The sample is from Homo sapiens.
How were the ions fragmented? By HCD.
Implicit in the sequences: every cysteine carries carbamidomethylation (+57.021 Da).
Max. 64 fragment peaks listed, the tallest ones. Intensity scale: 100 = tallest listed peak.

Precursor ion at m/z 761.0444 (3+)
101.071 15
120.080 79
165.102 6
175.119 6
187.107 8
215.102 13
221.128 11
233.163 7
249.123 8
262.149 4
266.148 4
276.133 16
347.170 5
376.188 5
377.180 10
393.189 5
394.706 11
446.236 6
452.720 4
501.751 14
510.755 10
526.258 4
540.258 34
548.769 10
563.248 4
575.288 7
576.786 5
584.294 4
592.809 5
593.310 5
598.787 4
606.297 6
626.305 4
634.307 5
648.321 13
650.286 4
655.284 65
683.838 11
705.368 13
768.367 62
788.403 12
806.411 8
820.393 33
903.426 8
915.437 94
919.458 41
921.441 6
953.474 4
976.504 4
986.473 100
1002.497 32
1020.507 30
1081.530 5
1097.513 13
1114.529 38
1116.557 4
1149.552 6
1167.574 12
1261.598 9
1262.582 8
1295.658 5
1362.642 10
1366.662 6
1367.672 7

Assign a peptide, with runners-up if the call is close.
{"VDPNHSGLVTFQAFIDFMSR": "90%"}

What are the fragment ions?
| m/z | ion |
|---|---|
| 175.119 | y1 |
| 262.149 | y2 |
| 393.189 | y3 |
| 540.258 | y4 |
| 655.284 | y5 |
| 768.367 | y6 |
| 915.437 | y7 |
| 986.473 | y8 |
| 1114.529 | y9 |
| 1261.598 | y10 |
| 1362.642 | y11 |
| 215.102 | b2 |
| 650.286 | b6 |
| 820.393 | b8 |
| 919.458 | b9 |
| 1020.507 | b10 |
| 510.755 | b10^2 |
| 1167.574 | b11 |
| 584.294 | b11^2 |
| 648.321 | b12^2 |
| 1366.662 | b13 |
| 683.838 | b13^2 |
| 1097.513 | y9-17 |
| 548.769 | y9-18^2 |
| 1002.497 | b10-18 |
| 501.751 | b10-18^2 |
| 575.288 | b11-18^2 |
| 187.107 | a2 |
| 221.128 | TF-28 internal |
| 249.123 | TF internal |
| 276.133 | FQ internal |
| 347.170 | FQA internal |
| 376.188 | FID internal |
| 377.180 | TFQ internal |
| 606.297 | PNHSGL internal |
| 101.071 | imm(Q) |
| 120.080 | imm(F) |
| 1367.672 | b13 isotope |

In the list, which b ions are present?
b2, b6, b8, b9, b10, b11, b12 and b13.

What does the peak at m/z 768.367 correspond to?
Identity of m/z 768.367: y6 - the last 6 residues (IDFMSR), charge 1+.

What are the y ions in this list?
y1, y2, y3, y4, y5, y6, y7, y8, y9, y10 and y11.

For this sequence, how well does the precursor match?
The theoretical m/z is 761.0405, which gives an error of +5.1 ppm.